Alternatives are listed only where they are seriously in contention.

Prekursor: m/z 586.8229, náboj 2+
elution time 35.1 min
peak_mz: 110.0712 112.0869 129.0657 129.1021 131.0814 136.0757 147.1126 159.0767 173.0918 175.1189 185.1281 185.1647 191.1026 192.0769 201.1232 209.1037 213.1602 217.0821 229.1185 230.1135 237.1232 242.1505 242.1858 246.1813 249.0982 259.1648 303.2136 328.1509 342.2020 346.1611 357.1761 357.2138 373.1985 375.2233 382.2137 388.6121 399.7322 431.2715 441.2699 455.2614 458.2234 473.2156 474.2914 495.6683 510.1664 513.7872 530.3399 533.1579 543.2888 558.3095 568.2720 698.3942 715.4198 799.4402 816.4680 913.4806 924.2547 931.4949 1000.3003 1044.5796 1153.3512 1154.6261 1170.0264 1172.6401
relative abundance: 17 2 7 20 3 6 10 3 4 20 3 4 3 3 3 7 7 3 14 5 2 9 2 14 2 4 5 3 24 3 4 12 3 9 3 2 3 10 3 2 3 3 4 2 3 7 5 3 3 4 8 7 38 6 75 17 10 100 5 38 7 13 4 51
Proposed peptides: {"GALDTQGVQKR": "99%"}
Formula: C48H85N17O17
Theoretical neutral mass: 1171.6309 Da
Error: +0.3 ppm
Explained intensity: 66%
Cleavages seen: 9 of 10
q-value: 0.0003
Precursor neutral mass: 1171.631 Da
Order not fixed by the main ion series: Q6-G7
Peak labels: 112.0869 -> Imm-R-NH3, 129.0657 -> b2, 175.1189 -> y1, 185.1281 -> int(AL), 201.1232 -> int(LD-CO), 217.0821 -> int(DT), 229.1185 -> int(LD), 230.1135 -> int(TQ), 242.1505 -> b3, 303.2136 -> y2, 357.1761 -> b4, 399.7322 -> y7-H2O++, 431.2715 -> y3, 458.2234 -> b5, 513.7872 -> y9-H2O++, 530.3399 -> y4, 558.3095 -> y10++, 568.2720 -> b6-H2O, 698.3942 -> y6-NH3, 715.4198 -> y6, 799.4402 -> y7-NH3, 816.4680 -> y7, 913.4806 -> y8-H2O, 931.4949 -> y8, 1044.5796 -> y9, 1172.6401 -> prec

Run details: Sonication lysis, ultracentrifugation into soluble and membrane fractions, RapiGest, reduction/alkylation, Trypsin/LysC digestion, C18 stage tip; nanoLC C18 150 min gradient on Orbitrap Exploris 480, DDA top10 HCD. The protease here was trypsin. Mass spectrometer used: Orbitrap Exploris 480.